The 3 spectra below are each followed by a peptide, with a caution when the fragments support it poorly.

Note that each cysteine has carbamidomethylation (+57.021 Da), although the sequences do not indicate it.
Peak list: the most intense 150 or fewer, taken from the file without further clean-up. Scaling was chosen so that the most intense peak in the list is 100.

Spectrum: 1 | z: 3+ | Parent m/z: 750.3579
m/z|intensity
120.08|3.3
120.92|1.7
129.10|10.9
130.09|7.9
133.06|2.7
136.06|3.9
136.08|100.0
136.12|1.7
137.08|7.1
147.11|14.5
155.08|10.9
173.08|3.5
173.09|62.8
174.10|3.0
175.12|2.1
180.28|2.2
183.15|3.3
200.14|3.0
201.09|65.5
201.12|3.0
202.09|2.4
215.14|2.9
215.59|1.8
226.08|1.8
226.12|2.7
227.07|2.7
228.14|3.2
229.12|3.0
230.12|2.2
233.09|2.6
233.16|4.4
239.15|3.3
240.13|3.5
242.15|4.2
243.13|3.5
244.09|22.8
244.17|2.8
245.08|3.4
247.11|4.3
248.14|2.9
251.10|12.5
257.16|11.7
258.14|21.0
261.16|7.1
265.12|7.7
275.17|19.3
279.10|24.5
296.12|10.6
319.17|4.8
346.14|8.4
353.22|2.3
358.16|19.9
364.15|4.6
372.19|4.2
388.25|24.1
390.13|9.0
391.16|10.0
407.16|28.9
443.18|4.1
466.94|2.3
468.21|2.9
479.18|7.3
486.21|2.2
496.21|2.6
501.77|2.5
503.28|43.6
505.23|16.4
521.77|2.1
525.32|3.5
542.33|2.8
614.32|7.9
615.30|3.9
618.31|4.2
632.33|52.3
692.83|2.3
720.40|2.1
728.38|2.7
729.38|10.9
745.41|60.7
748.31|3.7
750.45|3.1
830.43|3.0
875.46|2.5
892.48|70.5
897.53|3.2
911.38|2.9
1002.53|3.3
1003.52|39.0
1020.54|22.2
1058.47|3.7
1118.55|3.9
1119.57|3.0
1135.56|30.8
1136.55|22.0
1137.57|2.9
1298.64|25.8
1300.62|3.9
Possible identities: unknown

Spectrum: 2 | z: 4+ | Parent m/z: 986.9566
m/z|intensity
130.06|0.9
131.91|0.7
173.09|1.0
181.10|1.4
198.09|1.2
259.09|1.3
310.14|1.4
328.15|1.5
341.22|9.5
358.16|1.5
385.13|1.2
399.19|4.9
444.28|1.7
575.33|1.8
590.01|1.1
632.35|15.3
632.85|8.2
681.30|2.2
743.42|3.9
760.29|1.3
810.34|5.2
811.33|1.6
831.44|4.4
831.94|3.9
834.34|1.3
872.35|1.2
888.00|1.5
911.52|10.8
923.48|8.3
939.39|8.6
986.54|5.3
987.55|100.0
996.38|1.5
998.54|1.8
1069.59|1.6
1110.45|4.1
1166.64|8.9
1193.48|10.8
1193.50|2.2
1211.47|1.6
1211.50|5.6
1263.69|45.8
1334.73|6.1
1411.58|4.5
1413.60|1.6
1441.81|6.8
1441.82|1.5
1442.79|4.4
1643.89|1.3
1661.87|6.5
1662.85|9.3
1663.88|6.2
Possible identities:
* ATQHDQEEGNTAEGSEEIDELPTEAPPASPAPAPHPPK (90%)
Protein match: Afadin isoform X1 (LOC113495058, A0A7E5VM85)
Residues: 1493-1530
Residues whose order the peaks leave open: A1-T2, Q3-Q6, G9-N10, A12-E13, G14-E20, P22-E24, P30-A31, P32-A33, P34-H35, P36-K38
Ions assigned: 173.09 = b2, 341.22 = y3, 358.16 = internal EID, 399.19 = internal PTEA, 575.33 = y5, 632.35 = y13++, 632.85 = y13++ isotope, 681.30 = b6, 743.42 = y7, 810.34 = b7, 831.44 = y17++, 888.00 = y18++, 911.52 = y9, 939.39 = b8, 998.54 = y10, 1069.59 = y11, 1110.45 = b10, 1166.64 = y12, 1193.48 = b11-H2O, 1211.50 = b11, 1263.69 = y13, 1334.73 = y14, 1411.58 = b13, 1643.89 = y17-H2O, 1661.87 = y17

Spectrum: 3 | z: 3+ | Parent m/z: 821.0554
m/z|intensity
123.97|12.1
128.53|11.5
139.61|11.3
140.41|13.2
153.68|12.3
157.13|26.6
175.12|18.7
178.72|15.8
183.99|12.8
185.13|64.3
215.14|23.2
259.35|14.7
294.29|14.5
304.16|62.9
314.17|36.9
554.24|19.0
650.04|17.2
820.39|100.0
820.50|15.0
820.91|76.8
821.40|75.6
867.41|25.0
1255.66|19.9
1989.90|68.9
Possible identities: unassigned

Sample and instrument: The study covers Spodoptera frugiperda and Trichoplusia ni. Enzyme used for proteolysis: trypsin. Peaks come from MaxQuant's processed lists, in which most multiply charged fragments are given as 1+.